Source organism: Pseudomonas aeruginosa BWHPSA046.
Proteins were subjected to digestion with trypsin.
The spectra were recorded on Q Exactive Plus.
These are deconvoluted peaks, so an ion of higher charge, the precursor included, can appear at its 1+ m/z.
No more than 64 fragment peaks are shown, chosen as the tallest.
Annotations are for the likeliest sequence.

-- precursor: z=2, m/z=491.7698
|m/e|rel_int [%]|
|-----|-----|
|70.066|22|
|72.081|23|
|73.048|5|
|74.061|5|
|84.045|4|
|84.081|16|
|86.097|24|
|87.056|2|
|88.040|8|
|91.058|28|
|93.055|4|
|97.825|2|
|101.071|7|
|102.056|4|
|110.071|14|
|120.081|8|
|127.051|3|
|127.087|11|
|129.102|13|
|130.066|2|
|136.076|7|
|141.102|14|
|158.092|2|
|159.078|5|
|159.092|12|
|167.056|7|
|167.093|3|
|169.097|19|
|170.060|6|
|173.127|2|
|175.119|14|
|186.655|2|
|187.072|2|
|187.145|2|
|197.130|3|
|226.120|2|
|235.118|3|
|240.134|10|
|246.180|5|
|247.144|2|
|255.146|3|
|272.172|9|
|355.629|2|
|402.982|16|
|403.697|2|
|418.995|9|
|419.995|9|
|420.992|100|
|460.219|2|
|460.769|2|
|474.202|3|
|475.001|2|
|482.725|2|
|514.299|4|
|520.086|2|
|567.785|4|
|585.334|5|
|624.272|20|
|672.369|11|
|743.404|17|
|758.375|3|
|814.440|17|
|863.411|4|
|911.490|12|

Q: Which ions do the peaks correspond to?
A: imm(P) 70.066; imm(E-H2O) 84.045; imm(L/I) 86.097; imm(E) 102.056; a2 141.102; y1-NH3 158.092; b2 169.097; y1 175.119; b3 240.134; y2-NH3 255.146; y2 272.172; y4 514.299; y5 585.334; y6 672.369; y7 743.404; y8 814.440; y9 911.490

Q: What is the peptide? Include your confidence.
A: APAASAIEPR (0.99)

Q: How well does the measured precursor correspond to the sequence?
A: The calculated m/z comes out at 491.7694, for an error of +0.7 ppm.